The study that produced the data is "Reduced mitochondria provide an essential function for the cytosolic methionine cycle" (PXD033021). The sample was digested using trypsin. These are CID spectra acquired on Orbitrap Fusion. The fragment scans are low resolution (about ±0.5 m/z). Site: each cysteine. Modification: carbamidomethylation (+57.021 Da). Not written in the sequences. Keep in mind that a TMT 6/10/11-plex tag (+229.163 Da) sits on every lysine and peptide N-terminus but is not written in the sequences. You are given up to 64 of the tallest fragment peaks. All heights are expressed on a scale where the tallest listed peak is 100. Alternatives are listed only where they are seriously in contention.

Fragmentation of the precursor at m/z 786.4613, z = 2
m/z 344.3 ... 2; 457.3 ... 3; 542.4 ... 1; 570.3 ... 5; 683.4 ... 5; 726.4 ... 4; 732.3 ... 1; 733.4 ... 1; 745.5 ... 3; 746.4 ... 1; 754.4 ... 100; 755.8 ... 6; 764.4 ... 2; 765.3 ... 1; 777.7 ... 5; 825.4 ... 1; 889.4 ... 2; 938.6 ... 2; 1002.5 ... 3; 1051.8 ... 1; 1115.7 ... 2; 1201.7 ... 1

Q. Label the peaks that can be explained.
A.
1002.5 y10
1115.7 y11 +I
457.3 b2 +NL
570.3 b3 +I
683.4 b4 +L
1201.7 b10
754.4 a5
777.7 precursor-H2O^2

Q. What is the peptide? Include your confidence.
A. NLILVGGM[Oxidation]GTPVR
Certainty: high

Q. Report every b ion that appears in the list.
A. b2, b3, b4 and b10.